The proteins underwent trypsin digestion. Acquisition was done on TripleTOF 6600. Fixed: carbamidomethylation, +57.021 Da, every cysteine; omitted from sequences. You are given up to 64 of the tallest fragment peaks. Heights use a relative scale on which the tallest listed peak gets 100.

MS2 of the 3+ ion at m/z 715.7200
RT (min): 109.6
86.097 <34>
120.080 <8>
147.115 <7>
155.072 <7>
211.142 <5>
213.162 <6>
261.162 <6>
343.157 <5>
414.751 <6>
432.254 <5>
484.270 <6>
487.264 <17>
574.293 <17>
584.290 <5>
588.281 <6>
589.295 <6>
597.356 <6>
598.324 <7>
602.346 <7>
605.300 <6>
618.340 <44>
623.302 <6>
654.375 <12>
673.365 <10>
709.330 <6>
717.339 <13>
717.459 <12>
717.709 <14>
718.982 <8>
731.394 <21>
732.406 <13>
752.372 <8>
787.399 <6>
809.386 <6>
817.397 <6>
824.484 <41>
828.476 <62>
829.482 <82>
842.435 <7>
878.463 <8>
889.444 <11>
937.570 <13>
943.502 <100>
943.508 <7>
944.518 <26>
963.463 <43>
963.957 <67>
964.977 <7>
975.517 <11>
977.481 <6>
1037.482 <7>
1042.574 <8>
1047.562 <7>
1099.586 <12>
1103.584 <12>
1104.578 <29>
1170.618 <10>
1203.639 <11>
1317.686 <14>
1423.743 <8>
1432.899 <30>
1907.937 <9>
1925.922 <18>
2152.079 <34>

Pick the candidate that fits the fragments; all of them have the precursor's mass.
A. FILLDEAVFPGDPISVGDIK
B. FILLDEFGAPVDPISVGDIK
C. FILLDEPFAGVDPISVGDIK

C.

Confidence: almost certain
Ion assignments:
| m/z | ion |
|---|---|
| 828.476 | y8 |
| 618.340 | y6 |
| 86.097 | imm(L/I) |
| 731.394 | b6 |
| 1317.686 | b12 |
| 1103.584 | b10 |
| 1099.586 | y11 |
| 975.517 | b8 |
| 1170.618 | y12 |
| 1042.574 | y10 |
| 120.080 | imm(F) |
| 602.346 | b5 |
| 147.115 | y1 |
| 943.508 | y9 |
| 414.751 | y8(2+) |
| 261.162 | b2 |
| 432.254 | y4 |